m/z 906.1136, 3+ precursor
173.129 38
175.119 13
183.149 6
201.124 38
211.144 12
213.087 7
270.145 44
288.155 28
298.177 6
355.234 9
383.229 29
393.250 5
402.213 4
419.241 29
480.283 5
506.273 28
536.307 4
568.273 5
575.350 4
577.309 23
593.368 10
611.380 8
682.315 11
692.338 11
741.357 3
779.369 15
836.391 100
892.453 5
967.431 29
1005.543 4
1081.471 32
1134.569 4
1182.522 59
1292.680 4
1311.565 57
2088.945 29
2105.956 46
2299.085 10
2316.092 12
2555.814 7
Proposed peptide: TVSLPLPDLGANNLETNMGSDASPFR, confident, 99%
Mods: none | Precursor mass error: +0.6 ppm | Bond coverage: 16 of 25 | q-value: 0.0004 | Protein match: tRNA (adenine(58)-N(1))-methyltransferase catalytic subunit TRMT61A (Trmt61a, Q80XC2) | Organism: Mus musculus | Observed mass: 2715.319 Da | Residues the ladder does not order: T1-V2, P5-L6, P7-N13, P24-F25
Annotation: 175.119 y1; 419.241 y3; 506.273 y4; 577.309 y5; 692.338 y6; 779.369 y7; 836.391 y8; 967.431 y9; 1081.471 y10; 1182.522 y11; 1311.565 y12; 2105.956 y20; 2316.092 y22; 201.124 b2; 288.155 b3; 611.380 b6; 1292.680 b13; 402.213 y3-NH3; 2088.945 y20-NH3; 2299.085 y22-NH3; 270.145 b3-H2O; 383.229 b4-H2O; 480.283 b5-H2O; 593.368 b6-H2O; 173.129 a2; 183.149 internal LP-CO; 211.144 internal LP; 213.087 internal PD; 298.177 internal SLP; 536.307 internal PLPDL; 568.273 internal PDLGAN

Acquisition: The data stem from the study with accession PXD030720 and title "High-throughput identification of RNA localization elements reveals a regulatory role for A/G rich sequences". The sample material stems from Mus musculus. The sample: material: RNA pull-down eluate from differentiated neuronal cell lysate; extract: desthiobiotinylated RNA affinity purification. The peptides result from digestion with trypsin. Which instrument? Q Exactive HF. Fragment peaks have been charge-reduced to 1+ wherever their charge could be determined.